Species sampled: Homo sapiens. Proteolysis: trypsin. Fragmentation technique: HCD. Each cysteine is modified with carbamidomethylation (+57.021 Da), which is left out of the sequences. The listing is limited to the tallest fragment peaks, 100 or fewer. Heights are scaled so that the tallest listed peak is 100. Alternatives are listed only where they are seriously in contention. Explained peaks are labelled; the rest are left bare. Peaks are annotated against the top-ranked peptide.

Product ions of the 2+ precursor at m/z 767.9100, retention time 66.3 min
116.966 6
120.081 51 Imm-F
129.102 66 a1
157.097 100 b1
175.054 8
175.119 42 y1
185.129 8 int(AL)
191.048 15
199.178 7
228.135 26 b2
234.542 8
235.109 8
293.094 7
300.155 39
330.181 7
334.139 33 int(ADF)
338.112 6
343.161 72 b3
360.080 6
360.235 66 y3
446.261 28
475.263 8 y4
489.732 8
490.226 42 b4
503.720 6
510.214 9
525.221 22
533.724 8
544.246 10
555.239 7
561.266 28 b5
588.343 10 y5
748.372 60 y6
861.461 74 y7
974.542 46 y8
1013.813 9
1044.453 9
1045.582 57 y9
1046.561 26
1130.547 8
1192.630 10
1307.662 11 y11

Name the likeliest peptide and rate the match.
1. (carb)-LADFALLCLDGKR (confident, 99%)

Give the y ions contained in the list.
y1, y3, y4, y5, y6, y7, y8, y9 and y11.

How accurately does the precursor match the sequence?
The m/z should be 767.9060 in theory, so the error is +5.3 ppm.

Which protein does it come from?
Lactotransferrin (LTF, P02788), residues 587 to 599.

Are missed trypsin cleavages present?
Cleavage was missed after K12, for a total of 1.